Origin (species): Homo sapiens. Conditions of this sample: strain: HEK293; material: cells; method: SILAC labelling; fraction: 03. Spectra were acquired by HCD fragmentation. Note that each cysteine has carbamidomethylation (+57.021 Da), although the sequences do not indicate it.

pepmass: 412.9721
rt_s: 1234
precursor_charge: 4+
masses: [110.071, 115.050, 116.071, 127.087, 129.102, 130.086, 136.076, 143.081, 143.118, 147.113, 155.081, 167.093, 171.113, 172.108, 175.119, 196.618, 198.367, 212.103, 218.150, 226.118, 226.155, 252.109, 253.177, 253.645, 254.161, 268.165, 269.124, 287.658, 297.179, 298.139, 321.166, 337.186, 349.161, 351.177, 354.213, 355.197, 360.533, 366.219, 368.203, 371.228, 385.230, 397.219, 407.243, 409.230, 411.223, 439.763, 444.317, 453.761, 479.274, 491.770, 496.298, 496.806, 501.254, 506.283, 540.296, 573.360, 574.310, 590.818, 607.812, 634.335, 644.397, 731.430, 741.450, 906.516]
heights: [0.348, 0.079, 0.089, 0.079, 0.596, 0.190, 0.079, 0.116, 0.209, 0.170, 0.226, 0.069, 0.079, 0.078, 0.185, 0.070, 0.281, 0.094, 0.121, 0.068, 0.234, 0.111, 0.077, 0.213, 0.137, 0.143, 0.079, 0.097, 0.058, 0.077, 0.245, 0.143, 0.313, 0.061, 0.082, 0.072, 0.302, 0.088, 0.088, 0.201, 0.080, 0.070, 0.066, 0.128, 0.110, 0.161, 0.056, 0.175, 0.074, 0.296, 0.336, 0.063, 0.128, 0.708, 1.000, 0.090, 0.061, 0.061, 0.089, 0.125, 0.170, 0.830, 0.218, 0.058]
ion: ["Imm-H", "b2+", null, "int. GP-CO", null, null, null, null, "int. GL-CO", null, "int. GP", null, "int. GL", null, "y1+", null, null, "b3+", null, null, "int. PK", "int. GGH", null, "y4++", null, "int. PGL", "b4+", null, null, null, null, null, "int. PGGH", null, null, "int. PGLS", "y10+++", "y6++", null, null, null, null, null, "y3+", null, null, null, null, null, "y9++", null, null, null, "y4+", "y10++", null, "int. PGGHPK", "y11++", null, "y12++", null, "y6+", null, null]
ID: GGPGLSTPGGHPKPPHR (99%)
Mods: none | Precursor mass error: -0.0 ppm | Intensity explained: 54% | From protein: Splicing factor, proline- and glutamine-rich (SFPQ, P23246) | Observed mass: 1647.859 Da